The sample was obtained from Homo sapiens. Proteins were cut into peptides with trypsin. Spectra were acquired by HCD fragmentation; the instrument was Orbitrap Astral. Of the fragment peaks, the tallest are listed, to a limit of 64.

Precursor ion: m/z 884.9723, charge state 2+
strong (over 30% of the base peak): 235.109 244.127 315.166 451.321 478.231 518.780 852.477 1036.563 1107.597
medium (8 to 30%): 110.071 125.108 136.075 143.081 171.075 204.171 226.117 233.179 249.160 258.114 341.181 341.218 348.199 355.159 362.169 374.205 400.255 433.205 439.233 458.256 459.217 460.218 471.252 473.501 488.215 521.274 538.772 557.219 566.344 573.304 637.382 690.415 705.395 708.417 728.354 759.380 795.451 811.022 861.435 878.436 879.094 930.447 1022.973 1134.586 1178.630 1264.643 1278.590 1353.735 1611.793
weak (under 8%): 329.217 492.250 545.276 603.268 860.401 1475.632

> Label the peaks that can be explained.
{"y1": 451.321, "y2": 566.344, "y3": 637.382, "y4": 708.417, "y5": 795.451, "y6": 852.477, "y8": 1036.563, "y8^2": 518.780, "y9": 1107.597, "y10": 1178.630, "b3": 244.127, "b4": 315.166, "b5": 478.231, "y4-H2O": 690.415, "b3-H2O": 226.117, "b5-H2O": 460.218, "b6-H2O": 573.304, "AA internal": 143.081, "AY internal": 235.109, "imm. Y": 136.075}

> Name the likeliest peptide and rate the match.
SGVAYIAAPSGSAADK[+304.2071]
Assignment confidence: 99%

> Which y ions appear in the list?
y1, y2, y3, y4, y5, y6, y8, y9 and y10.

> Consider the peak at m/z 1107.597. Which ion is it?
mz=1107.597; ion=y9; description=the last 9 residues (APSGSAADK), charge 1+

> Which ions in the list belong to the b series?
b3, b4 and b5.